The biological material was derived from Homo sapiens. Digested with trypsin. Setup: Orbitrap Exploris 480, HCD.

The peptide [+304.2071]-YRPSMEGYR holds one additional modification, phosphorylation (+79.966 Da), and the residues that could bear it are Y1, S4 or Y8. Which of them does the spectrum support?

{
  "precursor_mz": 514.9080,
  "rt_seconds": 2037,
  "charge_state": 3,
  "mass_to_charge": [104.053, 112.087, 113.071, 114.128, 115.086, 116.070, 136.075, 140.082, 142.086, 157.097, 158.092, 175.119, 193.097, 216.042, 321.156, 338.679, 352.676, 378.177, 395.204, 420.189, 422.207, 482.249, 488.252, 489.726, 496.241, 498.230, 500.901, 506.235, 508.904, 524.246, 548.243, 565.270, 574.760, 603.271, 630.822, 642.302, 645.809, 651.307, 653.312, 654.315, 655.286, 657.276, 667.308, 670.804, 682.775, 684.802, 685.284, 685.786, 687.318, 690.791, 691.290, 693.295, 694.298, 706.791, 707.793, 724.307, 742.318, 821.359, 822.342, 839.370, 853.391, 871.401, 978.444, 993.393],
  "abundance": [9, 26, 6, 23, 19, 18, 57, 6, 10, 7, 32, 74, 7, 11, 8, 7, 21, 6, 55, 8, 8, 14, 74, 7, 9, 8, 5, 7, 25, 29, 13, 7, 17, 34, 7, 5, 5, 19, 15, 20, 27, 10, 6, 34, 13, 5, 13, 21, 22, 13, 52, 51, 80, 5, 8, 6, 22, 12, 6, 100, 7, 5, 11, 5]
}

The evidence from b2++ at 352.676, y6 at 742.318 and y7 at 839.370 fits Y1 and not S4. Ion(s) y3 at 395.204, b7++ at 603.271 and y7 at 839.370: match for Y1, no match for Y8. Y1 bears the modification, and the peptide is [+304.2071]-Y[+79.9663]RPSMEGYR.

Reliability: high, 99%
Marked peaks: y1 (175.119); y3 (395.204); y4 (524.246); y5 (655.286); y6 (742.318); y7 (839.370); y7++ (420.189); b1 (548.243); b2++ (352.676); b6++ (574.760); b7++ (603.271); b8++ (684.802); y1-NH3 (158.092); y2-NH3 (321.156); y3-NH3 (378.177); y4-H2O (506.235); y6-H2O (724.307); y7-H2O (821.359); y7-NH3 (822.342); y8-NH3 (978.444); y8-NH3++ (489.726); b2-NH3 (687.318); b4-NH3 (871.401); precursor-H3PO4+++ (482.249); precursor-H2O+++ (508.904); Imm-M (104.053); Imm-R-NH3 (112.087); Imm-Y (136.075); Imm-Y(ph) (216.042)